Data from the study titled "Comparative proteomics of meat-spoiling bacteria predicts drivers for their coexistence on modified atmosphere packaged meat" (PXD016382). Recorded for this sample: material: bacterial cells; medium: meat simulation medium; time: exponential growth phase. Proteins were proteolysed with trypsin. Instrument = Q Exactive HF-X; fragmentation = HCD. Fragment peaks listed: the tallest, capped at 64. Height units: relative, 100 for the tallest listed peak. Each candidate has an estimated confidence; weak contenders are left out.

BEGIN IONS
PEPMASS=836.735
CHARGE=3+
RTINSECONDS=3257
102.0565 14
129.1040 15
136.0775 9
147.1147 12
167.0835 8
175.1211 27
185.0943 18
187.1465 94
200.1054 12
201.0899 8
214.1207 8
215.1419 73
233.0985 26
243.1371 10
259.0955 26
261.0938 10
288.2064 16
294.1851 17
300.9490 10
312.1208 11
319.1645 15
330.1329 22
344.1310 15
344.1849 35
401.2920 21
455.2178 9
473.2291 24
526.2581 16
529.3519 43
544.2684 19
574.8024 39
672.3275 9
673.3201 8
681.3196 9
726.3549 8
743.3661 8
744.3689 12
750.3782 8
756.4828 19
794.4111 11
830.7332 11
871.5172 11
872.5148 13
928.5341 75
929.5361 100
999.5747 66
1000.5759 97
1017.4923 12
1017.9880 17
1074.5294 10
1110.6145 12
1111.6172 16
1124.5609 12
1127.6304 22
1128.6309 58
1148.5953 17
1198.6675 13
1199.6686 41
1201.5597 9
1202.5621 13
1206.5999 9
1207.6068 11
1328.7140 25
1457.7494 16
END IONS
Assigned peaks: 102.0565 a1; 129.1040 y1-H2O; 147.1147 y1; 233.0985 a2; 261.0938 b2; 294.1851 y2; 344.1310 b3-H2O; 574.8024 y9++; 681.3196 y5; 794.4111 y6; 830.7332 p-H2O+++; 1017.4923 y17++; 1017.9880 y17++ isotope; 1124.5609 y19++; 1148.5953 y9
Peptide candidates: {"EMTLNDGHTFVDPEKIEEEFK": "strong"}
Modified residues: none
Matched intensity: 16%
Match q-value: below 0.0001
Probable co-eluting peptide: TLEEAQAGDNIGALLR (2+, m/z 835.95): 175.1211 y1; 215.1419 b2; 288.2064 y2; 344.1849 b3; 401.2920 y3; 473.2291 b4; 529.3519 y5; 544.2684 b5; 672.3275 b6; 743.3661 b7; 756.4828 y7; 871.5172 y8; 928.5341 y9; 999.5747 y10; 1127.6304 y11; 1198.6675 y12